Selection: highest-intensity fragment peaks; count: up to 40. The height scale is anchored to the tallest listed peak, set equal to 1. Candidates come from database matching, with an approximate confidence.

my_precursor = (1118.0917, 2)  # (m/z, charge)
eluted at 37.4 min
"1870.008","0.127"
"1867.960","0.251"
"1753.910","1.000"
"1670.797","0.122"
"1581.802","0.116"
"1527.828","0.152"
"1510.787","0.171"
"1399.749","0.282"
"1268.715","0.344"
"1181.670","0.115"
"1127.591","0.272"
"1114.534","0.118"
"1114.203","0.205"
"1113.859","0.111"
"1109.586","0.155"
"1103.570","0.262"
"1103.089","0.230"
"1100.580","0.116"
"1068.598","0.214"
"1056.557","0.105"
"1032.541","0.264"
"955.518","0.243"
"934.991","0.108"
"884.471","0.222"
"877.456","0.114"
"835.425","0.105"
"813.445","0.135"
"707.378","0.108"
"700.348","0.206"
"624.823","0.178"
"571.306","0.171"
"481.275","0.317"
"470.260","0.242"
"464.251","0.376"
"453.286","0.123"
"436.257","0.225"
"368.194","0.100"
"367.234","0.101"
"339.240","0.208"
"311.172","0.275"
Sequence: LGPVNPEQMSLLAAIETPEPK with an M+1 precursor
Probability: 90%
PTMs: none | Chemical formula: C99H164N24O32S | Theoretical neutral mass: 2233.1664 Da | Matched intensity: 69%
Marked peaks:
m/z 470.26: y4
m/z 571.31: y5
m/z 700.35: y6
m/z 813.45: y7
m/z 884.47: y8
m/z 955.52: y9
m/z 1068.60: y10
m/z 1181.67: y11
m/z 1268.72: y12
m/z 1399.75: y13
m/z 1527.83: y14
m/z 1753.91: y16
m/z 877.46: y16++
m/z 1867.96: y17
m/z 1032.54: y19++
m/z 367.23: b4
m/z 481.28: b5
m/z 707.38: b7
m/z 835.43: b8
m/z 1510.79: y14-NH3
m/z 464.25: b5-NH3
m/z 339.24: a4
m/z 311.17: internal-PVN
m/z 368.19: internal-GPVN

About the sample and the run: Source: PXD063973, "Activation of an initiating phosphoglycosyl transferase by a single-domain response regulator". Sample: Myxococcus xanthus DK 1622. The sample: strain: DK1622 background; material: cells. Proteins were proteolysed with trypsin. Spectra from Orbitrap Exploris 480, fragmentation method HCD.